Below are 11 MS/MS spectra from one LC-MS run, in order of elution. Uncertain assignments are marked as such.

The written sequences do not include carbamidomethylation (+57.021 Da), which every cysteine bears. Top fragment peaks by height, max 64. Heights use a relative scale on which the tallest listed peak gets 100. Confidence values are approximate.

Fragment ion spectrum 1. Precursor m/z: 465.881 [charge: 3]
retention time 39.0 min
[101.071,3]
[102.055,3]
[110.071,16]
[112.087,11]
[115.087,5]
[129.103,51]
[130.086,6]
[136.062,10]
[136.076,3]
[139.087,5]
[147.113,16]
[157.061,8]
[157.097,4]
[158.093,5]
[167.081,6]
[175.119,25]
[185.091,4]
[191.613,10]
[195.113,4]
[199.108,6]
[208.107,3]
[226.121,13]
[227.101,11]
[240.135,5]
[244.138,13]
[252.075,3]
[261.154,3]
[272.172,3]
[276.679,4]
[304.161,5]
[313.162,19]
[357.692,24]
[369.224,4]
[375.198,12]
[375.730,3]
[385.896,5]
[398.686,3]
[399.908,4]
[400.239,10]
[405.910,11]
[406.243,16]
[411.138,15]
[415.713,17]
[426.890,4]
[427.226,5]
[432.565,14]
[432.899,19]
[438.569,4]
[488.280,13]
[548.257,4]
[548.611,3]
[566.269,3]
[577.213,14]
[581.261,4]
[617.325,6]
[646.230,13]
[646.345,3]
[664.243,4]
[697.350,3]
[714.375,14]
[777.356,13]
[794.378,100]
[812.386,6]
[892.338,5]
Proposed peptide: SRS[Phospho]PSSPELNNK
P(correct): 95%
Chemical formula: C53H91N18O24P
Protein's organism: Homo sapiens
Ions assigned:
| m/z | ion |
|---|---|
| 102.055 | imm(E) |
| 112.087 | imm(R-NH3) |
| 129.103 | y1-H2O |
| 130.086 | y1-NH3 |
| 147.113 | y1 |
| 244.138 | b2 |
| 261.154 | y2 |
| 313.162 | b3-H3PO4 |
| 357.692 | y6^2+ |
| 375.198 | y3 |
| 411.138 | b3 |
| 488.280 | y4 |
| 577.213 | b5-H2O |
| 617.325 | y5 |
| 664.243 | b6-H2O |
| 697.350 | y6-NH3 |
| 714.375 | y6 |

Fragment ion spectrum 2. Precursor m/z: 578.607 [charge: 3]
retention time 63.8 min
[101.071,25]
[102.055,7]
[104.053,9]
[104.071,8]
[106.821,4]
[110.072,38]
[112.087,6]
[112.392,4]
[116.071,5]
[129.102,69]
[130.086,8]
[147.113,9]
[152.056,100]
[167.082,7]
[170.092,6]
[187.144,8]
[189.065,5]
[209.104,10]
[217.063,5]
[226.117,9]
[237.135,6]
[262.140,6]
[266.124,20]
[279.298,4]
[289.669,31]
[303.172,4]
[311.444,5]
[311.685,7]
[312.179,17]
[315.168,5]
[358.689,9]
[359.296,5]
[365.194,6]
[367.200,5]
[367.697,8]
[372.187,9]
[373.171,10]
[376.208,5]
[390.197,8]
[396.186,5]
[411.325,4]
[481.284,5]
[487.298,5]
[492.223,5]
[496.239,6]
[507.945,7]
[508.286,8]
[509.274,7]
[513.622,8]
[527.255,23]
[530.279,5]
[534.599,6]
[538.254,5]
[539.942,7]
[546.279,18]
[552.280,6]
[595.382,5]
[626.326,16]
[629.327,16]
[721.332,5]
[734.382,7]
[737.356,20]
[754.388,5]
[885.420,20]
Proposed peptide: QSKLS[Phospho]PQMQVHQDK
P(correct): 85%
Other possibilities: QS[Phospho]KLSPQMQVHQDK, 10%
Chemical formula: C69H117N22O26PS
Protein's organism: Homo sapiens
Ions assigned under the best match:
| m/z | ion |
|---|---|
| 101.071 | a1 |
| 104.053 | imm(M) |
| 110.072 | imm(H) |
| 129.102 | y1-H2O |
| 130.086 | y1-NH3 |
| 147.113 | y1 |
| 262.140 | y2 |
| 312.179 | b6-H3PO4^2+ |
| 365.194 | int. QVH |
| 372.187 | y3-H2O |
| 373.171 | y3-NH3 |
| 376.208 | b7-H3PO4^2+ |
| 390.197 | y3 |
| 527.255 | y4 |
| 626.326 | y5 |
| 721.332 | b6 |
| 737.356 | y6-NH3 |
| 754.388 | y6 |
| 885.420 | y7 |

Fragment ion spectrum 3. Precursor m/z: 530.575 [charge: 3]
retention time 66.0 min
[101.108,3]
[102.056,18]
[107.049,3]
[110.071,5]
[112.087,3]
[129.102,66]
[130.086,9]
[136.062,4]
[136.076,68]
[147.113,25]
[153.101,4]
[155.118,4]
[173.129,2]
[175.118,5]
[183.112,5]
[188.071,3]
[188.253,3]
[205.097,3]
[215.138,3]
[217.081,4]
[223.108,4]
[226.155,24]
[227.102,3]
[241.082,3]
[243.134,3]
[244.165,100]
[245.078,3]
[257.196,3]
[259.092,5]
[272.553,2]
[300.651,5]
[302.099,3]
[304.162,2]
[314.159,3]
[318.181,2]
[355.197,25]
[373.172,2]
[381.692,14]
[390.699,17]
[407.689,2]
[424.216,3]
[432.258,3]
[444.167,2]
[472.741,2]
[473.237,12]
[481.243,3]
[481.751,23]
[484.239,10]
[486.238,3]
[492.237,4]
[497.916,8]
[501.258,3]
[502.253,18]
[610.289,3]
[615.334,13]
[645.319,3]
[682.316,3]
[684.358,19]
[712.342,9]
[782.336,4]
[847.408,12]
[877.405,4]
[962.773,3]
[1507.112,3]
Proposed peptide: KKDEGSYS[Phospho]LEEPK
P(correct): 99%
Chemical formula: C65H105N16O28P
Protein's organism: Homo sapiens
Ions assigned:
| m/z | ion |
|---|---|
| 101.108 | a1 |
| 102.056 | imm(E) |
| 129.102 | b2^2+ |
| 130.086 | y1-NH3 |
| 136.076 | imm(Y) |
| 147.113 | y1 |
| 215.138 | int. LE-CO |
| 217.081 | int. DE-CO |
| 226.155 | y2-H2O |
| 227.102 | int. EP |
| 241.082 | int. EE-H2O |
| 243.134 | int. LE |
| 244.165 | y2 |
| 245.078 | int. DE |
| 257.196 | b2 |
| 259.092 | int. EE |
| 302.099 | int. DEG |
| 314.159 | b6-H2O^2+ |
| 355.197 | b3-NH3 |
| 373.172 | int. KDE |
| 424.216 | y7-H3PO4^2+ |
| 484.239 | b4-NH3 |
| 497.916 | parent-H3PO4^3+ |
| 501.258 | b4 |
| 502.253 | y4 |
| 615.334 | y5 |
| 645.319 | b6 |
| 682.316 | y12-H3PO4^2+ |
| 684.358 | y6-H3PO4 |
| 782.336 | y6 |
| 847.408 | y7-H3PO4 |
| 877.405 | b8-H3PO4 |

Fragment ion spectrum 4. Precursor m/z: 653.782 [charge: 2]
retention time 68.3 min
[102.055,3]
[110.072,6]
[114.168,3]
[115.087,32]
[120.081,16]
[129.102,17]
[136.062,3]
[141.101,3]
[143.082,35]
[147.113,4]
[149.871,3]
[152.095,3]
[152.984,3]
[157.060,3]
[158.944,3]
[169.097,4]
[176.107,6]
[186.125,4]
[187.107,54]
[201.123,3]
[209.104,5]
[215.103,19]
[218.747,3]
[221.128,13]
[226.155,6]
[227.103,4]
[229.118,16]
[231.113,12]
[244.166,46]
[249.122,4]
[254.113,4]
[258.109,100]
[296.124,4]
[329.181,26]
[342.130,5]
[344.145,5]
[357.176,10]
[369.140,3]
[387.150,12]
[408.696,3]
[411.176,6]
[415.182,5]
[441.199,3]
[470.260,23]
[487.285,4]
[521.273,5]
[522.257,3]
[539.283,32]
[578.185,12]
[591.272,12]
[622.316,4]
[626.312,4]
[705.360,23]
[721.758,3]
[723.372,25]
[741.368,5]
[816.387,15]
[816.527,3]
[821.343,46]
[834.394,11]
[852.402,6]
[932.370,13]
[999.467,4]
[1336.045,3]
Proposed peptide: AADVEPSS[Phospho]PEPK
P(correct): 95%
Chemical formula: C52H84N13O24P
Ions assigned:
| m/z | ion |
|---|---|
| 102.055 | imm(E) |
| 115.087 | a2 |
| 129.102 | y1-H2O |
| 143.082 | b2 |
| 147.113 | y1 |
| 187.107 | int. DV-CO |
| 201.123 | int. VE-CO |
| 215.103 | int. DV |
| 226.155 | y2-H2O |
| 227.103 | int. EP |
| 229.118 | int. VE |
| 244.166 | y2 |
| 258.109 | b3 |
| 329.181 | a4 |
| 344.145 | int. DVE |
| 357.176 | b4 |
| 411.176 | y7^2+ |
| 415.182 | int. ADVE |
| 441.199 | int. DVEP |
| 470.260 | y4 |
| 539.283 | y5-H3PO4 |
| 578.185 | int. PSS[Phospho]PE |
| 626.312 | y6-H3PO4 |
| 723.372 | y7-H3PO4 |
| 821.343 | y7 |
| 852.402 | y8-H3PO4 |
| 932.370 | y8-H2O |

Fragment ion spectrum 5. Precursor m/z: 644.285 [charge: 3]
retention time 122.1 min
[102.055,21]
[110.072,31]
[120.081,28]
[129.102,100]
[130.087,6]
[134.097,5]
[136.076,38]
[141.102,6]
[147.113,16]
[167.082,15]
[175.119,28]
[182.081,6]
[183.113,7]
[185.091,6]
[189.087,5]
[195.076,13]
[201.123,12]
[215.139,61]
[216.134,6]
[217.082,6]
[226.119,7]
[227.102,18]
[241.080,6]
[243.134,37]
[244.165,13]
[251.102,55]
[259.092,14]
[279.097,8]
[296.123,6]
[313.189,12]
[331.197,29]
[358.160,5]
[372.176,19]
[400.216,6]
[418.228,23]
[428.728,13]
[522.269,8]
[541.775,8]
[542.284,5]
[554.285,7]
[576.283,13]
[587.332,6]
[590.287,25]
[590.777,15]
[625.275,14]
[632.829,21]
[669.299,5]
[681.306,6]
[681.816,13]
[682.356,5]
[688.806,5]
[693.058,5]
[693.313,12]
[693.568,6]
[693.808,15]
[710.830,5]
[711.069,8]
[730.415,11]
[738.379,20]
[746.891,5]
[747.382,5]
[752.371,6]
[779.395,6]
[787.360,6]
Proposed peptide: IEEVLS[Phospho]PEGS[Phospho]PSKSPSK
P(correct): 95%
Chemical formula: C76H129N19O35P2
Protein's organism: Homo sapiens
Ions assigned:
| m/z | ion |
|---|---|
| 102.055 | imm(E) |
| 129.102 | y1-H2O |
| 130.087 | y1-NH3 |
| 147.113 | y1 |
| 215.139 | a2 |
| 216.134 | y2-H2O |
| 243.134 | b2 |
| 313.189 | y3-H2O |
| 331.197 | y3 |
| 358.160 | int. EEV |
| 372.176 | b3 |
| 400.216 | y4-H2O |
| 418.228 | y4 |
| 428.728 | y9-H3PO4^2+ |
| 541.775 | y11-H3PO4^2+ |
| 625.275 | y12-H3PO4^2+ |
| 681.816 | y13-H3PO4^2+ |
| 730.415 | y7 |

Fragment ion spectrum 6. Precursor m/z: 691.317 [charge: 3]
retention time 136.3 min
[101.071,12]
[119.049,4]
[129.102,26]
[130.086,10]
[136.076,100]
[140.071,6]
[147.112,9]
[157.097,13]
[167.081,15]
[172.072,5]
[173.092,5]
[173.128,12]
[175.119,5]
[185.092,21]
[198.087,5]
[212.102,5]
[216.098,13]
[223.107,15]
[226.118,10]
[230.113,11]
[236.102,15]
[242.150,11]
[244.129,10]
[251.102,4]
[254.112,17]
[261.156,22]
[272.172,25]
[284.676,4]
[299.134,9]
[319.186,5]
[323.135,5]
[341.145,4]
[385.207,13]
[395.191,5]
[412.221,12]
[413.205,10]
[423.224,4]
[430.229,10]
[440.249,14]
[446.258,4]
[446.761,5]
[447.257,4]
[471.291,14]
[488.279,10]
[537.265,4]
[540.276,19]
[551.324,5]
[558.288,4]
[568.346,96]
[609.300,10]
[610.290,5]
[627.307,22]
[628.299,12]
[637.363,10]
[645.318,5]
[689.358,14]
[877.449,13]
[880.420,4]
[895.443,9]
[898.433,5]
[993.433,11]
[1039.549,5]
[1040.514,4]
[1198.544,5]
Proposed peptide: QTSIQSPSSYGNSS[Phospho]PPLNK
P(correct): 95%
Chemical formula: C84H135N24O35P
Protein's organism: Homo sapiens
Ions assigned:
| m/z | ion |
|---|---|
| 101.071 | a1 |
| 129.102 | y1-H2O |
| 130.086 | y1-NH3 |
| 136.076 | imm(Y) |
| 147.112 | y1 |
| 157.097 | int. SP-CO |
| 167.081 | int. SP-H2O |
| 172.072 | int. GN |
| 185.092 | int. SP |
| 198.087 | int. QS-H2O |
| 212.102 | b2-H2O |
| 216.098 | int. QS |
| 223.107 | int. SY-CO |
| 230.113 | b2 |
| 242.150 | int. IQ |
| 244.129 | y2-NH3 |
| 251.102 | int. SY |
| 261.156 | y2 |
| 284.676 | y5^2+ |
| 299.134 | b3-H2O |
| 319.186 | y6-H3PO4^2+ |
| 412.221 | b4-H2O |
| 413.205 | b4-NH3 |
| 430.229 | b4 |
| 471.291 | y4 |
| 540.276 | b5-H2O |
| 551.324 | y5-NH3 |
| 558.288 | b5 |
| 568.346 | y5 |
| 627.307 | b6-H2O |
| 628.299 | b6-NH3 |
| 637.363 | y6-H3PO4 |
| 645.318 | b6 |
| 898.433 | b9-H2O |
| 993.433 | y9 |

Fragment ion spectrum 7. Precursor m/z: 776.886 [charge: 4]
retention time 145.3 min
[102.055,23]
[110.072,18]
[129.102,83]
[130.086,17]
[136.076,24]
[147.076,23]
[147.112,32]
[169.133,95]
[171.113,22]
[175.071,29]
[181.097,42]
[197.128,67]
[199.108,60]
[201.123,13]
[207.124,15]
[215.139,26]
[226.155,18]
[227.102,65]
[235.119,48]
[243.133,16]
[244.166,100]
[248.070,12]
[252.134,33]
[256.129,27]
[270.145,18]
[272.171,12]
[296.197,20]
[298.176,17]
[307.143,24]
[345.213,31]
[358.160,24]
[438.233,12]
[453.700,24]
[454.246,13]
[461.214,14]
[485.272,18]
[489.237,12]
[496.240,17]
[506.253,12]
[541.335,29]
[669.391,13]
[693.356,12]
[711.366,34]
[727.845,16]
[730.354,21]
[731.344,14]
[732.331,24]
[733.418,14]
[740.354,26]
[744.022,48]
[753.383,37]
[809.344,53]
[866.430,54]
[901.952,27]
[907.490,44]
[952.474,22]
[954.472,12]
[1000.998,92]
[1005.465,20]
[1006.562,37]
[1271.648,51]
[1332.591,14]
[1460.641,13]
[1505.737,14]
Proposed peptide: SSVKT[Phospho]PEPVVPTAPEPHPTTSTDQPVTPK
P(correct): 90%
Other possibilities: SS[Phospho]VKTPEPVVPTAPEPHPTTSTDQPVTPK, 5%
Chemical formula: C133H215N34O49P
Protein's organism: Homo sapiens
Ions assigned under the best match:
| m/z | ion |
|---|---|
| 102.055 | imm(E) |
| 110.072 | imm(H) |
| 129.102 | y1-H2O |
| 130.086 | y1-NH3 |
| 147.076 | a2 |
| 147.112 | y1 |
| 169.133 | int. PV-CO |
| 171.113 | int. PT-CO |
| 175.071 | b2 |
| 181.097 | int. PT-H2O |
| 197.128 | int. PV |
| 199.108 | int. PT |
| 201.123 | int. VT |
| 207.124 | int. PH-CO |
| 226.155 | y2-H2O |
| 227.102 | int. PE |
| 235.119 | int. PH |
| 244.166 | y2 |
| 252.134 | int. PTA-H2O |
| 256.129 | b3-H2O |
| 270.145 | int. PTA |
| 296.197 | int. PVV |
| 298.176 | int. VPT |
| 345.213 | y3 |
| 453.700 | b8^2+ |
| 454.246 | b9-H3PO4^2+ |
| 461.214 | int. PEPH |
| 485.272 | b5-H3PO4 |
| 496.240 | int. PTAPE |
| 541.335 | y5 |
| 669.391 | y6 |
| 711.366 | b7-H3PO4 |
| 753.383 | y14^2+ |
| 809.344 | b7 |
| 866.430 | y16^2+ |
| 901.952 | y17^2+ |
| 907.490 | b9-H3PO4 |
| 952.474 | y18^2+ |
| 1000.998 | y19^2+ |
| 1005.465 | b9 |
| 1006.562 | b10-H3PO4 |
| 1271.648 | y12 |

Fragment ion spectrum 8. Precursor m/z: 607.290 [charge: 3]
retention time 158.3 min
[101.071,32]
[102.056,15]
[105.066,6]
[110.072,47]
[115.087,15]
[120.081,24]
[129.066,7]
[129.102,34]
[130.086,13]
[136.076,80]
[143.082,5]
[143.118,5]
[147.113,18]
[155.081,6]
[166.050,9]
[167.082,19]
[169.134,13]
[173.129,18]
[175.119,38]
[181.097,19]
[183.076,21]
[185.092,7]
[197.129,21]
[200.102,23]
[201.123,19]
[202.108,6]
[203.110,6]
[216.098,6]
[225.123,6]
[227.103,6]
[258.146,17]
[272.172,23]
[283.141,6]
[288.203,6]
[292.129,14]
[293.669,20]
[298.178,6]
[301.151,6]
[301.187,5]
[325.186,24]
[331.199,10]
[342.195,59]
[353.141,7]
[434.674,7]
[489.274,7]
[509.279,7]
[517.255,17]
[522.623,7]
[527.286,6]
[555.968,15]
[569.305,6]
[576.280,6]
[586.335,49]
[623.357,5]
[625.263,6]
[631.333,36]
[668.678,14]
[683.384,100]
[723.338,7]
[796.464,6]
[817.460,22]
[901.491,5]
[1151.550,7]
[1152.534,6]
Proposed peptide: SPHS[Phospho]PFYQLPPSVQR
P(correct): 45%
Other possibilities: S[Phospho]PHSPFYQLPPSVQR, 30%; SPHSPFY[Phospho]QLPPSVQR, 15%
Protein's organism: Homo sapiens
Ions assigned under the best match:
| m/z | ion |
|---|---|
| 101.071 | imm(Q) |
| 110.072 | imm(H) |
| 120.081 | imm(F) |
| 136.076 | imm(Y) |
| 167.082 | b2-H2O |
| 175.119 | y1 |
| 185.092 | b2 |
| 292.129 | int. YQ |
| 293.669 | y5^2+ |
| 342.195 | y6^2+ |
| 489.274 | y4 |
| 569.305 | y5-NH3 |
| 586.335 | y5 |
| 683.384 | y6 |
| 796.464 | y7 |

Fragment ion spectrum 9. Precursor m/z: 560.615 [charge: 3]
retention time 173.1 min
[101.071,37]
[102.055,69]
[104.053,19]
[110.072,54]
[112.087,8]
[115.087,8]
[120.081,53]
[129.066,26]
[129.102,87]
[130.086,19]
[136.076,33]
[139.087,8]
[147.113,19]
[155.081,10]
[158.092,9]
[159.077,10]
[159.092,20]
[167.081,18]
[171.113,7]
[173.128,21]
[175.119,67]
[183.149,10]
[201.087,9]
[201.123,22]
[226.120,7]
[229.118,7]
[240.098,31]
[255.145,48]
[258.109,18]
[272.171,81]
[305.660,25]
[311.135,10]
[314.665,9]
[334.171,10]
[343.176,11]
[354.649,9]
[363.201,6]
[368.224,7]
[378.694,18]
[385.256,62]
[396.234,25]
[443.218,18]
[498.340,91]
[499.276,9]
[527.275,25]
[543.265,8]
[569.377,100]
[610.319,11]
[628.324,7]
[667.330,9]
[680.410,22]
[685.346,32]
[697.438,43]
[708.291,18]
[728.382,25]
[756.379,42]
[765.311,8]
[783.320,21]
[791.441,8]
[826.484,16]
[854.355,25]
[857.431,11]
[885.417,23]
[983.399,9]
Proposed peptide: RIGS[Phospho]MTGAEQALLPR
P(correct): 99%
Chemical formula: C67H119N22O24PS
Protein's organism: Homo sapiens
Ions assigned:
| m/z | ion |
|---|---|
| 101.071 | imm(Q) |
| 102.055 | imm(E) |
| 104.053 | imm(M) |
| 112.087 | imm(R-NH3) |
| 129.066 | int. GA |
| 158.092 | y1-NH3 |
| 159.077 | int. TG |
| 171.113 | int. IG |
| 175.119 | y1 |
| 201.087 | int. AE |
| 240.098 | int. EQ-H2O |
| 255.145 | y2-NH3 |
| 258.109 | int. EQ |
| 272.171 | y2 |
| 314.665 | b6-H3PO4^2+ |
| 343.176 | b7-H3PO4^2+ |
| 354.649 | b6-H2O^2+ |
| 368.224 | y3-NH3 |
| 378.694 | b8-H3PO4^2+ |
| 385.256 | y3 |
| 396.234 | b4-H3PO4 |
| 443.218 | b9-H3PO4^2+ |
| 498.340 | y4 |
| 527.275 | b5-H3PO4 |
| 569.377 | y5 |
| 628.324 | b6-H3PO4 |
| 680.410 | y6-NH3 |
| 685.346 | b7-H3PO4 |
| 697.438 | y6 |
| 708.291 | b6-H2O |
| 756.379 | b8-H3PO4 |
| 765.311 | b7-H2O |
| 783.320 | b7 |
| 826.484 | y7 |
| 854.355 | b8 |
| 885.417 | b9-H3PO4 |
| 983.399 | b9 |

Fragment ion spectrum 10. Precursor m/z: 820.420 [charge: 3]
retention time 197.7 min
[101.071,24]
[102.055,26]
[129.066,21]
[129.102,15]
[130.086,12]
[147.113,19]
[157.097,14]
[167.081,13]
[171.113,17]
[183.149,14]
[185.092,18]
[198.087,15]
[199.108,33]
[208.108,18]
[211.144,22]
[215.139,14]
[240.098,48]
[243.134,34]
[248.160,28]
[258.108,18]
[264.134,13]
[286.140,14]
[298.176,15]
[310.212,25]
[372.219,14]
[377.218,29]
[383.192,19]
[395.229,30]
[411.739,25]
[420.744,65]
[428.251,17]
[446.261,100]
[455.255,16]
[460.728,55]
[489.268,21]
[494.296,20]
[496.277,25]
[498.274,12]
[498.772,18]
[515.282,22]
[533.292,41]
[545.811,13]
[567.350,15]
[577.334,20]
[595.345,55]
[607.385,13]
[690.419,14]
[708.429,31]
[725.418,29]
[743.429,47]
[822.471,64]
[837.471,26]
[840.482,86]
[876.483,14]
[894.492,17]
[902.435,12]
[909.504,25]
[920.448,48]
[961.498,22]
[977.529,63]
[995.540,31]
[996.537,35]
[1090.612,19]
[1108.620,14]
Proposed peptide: TPSPLVLEGTIEQSS[Phospho]PPLSPTTK
P(correct): 70%
Other possibilities: TPSPLVLEGTIEQSSPPLS[Phospho]PTTK, 25%
Protein's organism: Homo sapiens
Ions assigned under the best match:
| m/z | ion |
|---|---|
| 101.071 | imm(Q) |
| 102.055 | imm(E) |
| 129.102 | y1-H2O |
| 130.086 | y1-NH3 |
| 147.113 | y1 |
| 157.097 | int. PS-CO |
| 167.081 | int. PS-H2O |
| 171.113 | a2 |
| 183.149 | int. PL-CO |
| 185.092 | int. PS |
| 199.108 | b2 |
| 211.144 | int. PL |
| 215.139 | int. TI |
| 240.098 | int. EQ-H2O |
| 243.134 | int. LE |
| 248.160 | y2 |
| 258.108 | int. EQ |
| 286.140 | b3 |
| 298.176 | int. SPL |
| 310.212 | int. PLV |
| 372.219 | y7^2+ |
| 383.192 | b4 |
| 395.229 | int. PSPL |
| 411.739 | y8-H2O^2+ |
| 420.744 | y8^2+ |
| 428.251 | y4-H2O |
| 446.261 | y4 |
| 455.255 | y9-H3PO4^2+ |
| 494.296 | int. PSPLV |
| 496.277 | b5 |
| 498.772 | y10-H3PO4^2+ |
| 515.282 | y5-H2O |
| 533.292 | y5 |
| 567.350 | a6 |
| 577.334 | b6-H2O |
| 595.345 | b6 |
| 607.385 | int. PSPLVL |
| 690.419 | b7-H2O |
| 708.429 | b7 |
| 725.418 | y7-H2O |
| 743.429 | y7 |
| 822.471 | y8-H2O |
| 837.471 | b8 |
| 840.482 | y8 |
| 876.483 | b9-H2O |
| 894.492 | b9 |
| 909.504 | y9-H3PO4 |
| 977.529 | b10-H2O |
| 995.540 | b10 |
| 996.537 | y10-H3PO4 |
| 1090.612 | b11-H2O |
| 1108.620 | b11 |

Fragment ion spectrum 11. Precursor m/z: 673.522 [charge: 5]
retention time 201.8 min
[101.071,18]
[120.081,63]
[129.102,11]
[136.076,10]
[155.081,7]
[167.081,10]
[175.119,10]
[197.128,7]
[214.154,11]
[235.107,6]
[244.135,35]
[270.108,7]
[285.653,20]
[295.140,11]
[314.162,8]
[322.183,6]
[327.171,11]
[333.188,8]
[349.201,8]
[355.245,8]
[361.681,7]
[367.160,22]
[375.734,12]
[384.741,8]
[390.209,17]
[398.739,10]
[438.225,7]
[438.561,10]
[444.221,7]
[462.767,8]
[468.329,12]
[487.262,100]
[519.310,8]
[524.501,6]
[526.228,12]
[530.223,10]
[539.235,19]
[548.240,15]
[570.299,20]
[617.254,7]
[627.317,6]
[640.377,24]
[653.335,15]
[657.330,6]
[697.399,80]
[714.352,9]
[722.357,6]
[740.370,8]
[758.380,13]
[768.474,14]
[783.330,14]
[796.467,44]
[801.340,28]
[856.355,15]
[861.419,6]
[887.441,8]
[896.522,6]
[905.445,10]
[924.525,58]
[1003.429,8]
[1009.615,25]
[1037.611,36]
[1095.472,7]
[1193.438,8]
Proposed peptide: RVVLGDGVQLPPGDYSTT[Phospho]PGGTLFSTT[Phospho]PGGTR
P(correct): 35%
Other possibilities: RVVLGDGVQLPPGDYS[Phospho]TTPGGTLFSTT[Phospho]PGGTR, 20%; RVVLGDGVQLPPGDYSTTPGGT[Phospho]LFSTT[Phospho]PGGTR, 15%; RVVLGDGVQLPPGDYST[Phospho]TPGGTLFSTT[Phospho]PGGTR, 10%
Ions assigned under the best match:
| m/z | ion |
|---|---|
| 101.071 | imm(Q) |
| 120.081 | b2-NH3^2+ |
| 136.076 | imm(Y) |
| 155.081 | int. PG |
| 175.119 | y1 |
| 235.107 | int. FS |
| 244.135 | y5^2+ |
| 270.108 | int. PGD |
| 285.653 | y6-H3PO4^2+ |
| 333.188 | y3 |
| 349.201 | b7^2+ |
| 355.245 | b3 |
| 367.160 | int. PPGD |
| 390.209 | y4 |
| 398.739 | b8^2+ |
| 462.767 | b9^2+ |
| 468.329 | b4 |
| 487.262 | y5 |
| 519.310 | b10^2+ |
| 530.223 | int. PPGDY |
| 570.299 | y6-H3PO4 |
| 617.254 | int. PPGDYS |
| 640.377 | b6 |
| 697.399 | b7 |
| 758.380 | y8-H3PO4 |
| 768.474 | a8 |
| 796.467 | b8 |
| 856.355 | y8 |
| 905.445 | y9-H3PO4 |
| 924.525 | b9 |
| 1003.429 | y9 |
| 1009.615 | a10 |
| 1037.611 | b10 |

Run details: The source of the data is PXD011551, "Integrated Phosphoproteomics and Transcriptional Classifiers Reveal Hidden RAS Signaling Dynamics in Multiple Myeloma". Derived from Homo sapiens. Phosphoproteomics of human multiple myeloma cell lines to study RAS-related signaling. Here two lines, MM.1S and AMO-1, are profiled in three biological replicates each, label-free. Conditions of this sample: health: multiple myeloma; strain: AMO-1; extract: phosphopeptide enrichment (Fe3+-IMAC). The protease used was trypsin. Instrument = Q Exactive Plus; fragmentation = HCD.